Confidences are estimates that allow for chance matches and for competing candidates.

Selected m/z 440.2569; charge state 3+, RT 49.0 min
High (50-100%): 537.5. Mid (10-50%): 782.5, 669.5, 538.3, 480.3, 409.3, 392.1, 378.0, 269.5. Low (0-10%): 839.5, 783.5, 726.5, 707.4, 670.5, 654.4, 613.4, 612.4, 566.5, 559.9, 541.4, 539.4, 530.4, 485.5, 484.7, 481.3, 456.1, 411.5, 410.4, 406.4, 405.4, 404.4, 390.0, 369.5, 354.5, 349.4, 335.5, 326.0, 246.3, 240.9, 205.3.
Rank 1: KIWLAGIGAYAR
Chance of being right: 0.99
Modifications: none; Calculated mass: 1317.7557 Da; Mass error: -5.2 ppm; From protein: Poly granule-associated protein (PP_5008, Q88D20); Observed mass: 1317.749 Da; Order not shown by the fragments: K1-L4, A11-R12
Ions assigned: 246.3 y2, 409.3 y3, 480.3 y4, 269.5 y5(2+), 326.0 y6(2+), 707.4 y7, 354.5 y7(2+), 541.4 b4, 612.4 b5, 669.5 b6, 782.5 b7, 392.1 b7(2+), 839.5 b8, 456.1 b9(2+), 537.5 b10(2+) or y5, 481.3 y4 iso1, 613.4 b5 iso1, 670.5 b6 iso1, 783.5 b7 iso1

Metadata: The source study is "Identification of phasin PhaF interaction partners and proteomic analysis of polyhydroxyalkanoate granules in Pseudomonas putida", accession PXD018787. The sample analysed here came from Pseudomonas putida KT2440. The study identifies proteins interacting with the PHA granule phasin PhaF in Pseudomonas putida KT2440 by His6-PhaF pull-down compared with no-bait controls on Ni-Sepharose. Separately, the PHA granule-associated proteome was determined using granules isolated by glycerol or sucrose gradient methods from cells grown under nitrogen-limited, PHA-accumulating conditions. Proteins were cut into peptides with trypsin. MS instrument: LTQ Orbitrap Velos | fragmentation: CID. Low-resolution MS/MS; allow 0.5 m/z on fragment masses.